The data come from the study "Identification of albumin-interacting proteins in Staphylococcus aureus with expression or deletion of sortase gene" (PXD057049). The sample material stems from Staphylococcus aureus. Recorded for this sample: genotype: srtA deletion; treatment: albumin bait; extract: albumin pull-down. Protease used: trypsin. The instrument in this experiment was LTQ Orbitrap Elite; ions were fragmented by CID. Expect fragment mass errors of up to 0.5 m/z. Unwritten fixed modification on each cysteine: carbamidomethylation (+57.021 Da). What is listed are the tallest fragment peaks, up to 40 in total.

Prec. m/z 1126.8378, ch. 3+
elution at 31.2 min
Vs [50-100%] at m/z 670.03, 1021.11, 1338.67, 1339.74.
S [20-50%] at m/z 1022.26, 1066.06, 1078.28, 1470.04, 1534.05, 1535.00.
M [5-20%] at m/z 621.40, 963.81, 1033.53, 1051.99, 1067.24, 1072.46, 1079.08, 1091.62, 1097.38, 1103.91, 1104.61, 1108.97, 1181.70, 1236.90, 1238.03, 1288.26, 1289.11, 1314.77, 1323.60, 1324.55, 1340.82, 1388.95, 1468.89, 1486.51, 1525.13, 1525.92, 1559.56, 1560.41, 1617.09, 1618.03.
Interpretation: no peptide assigned
Measured neutral mass: 3377.492 Da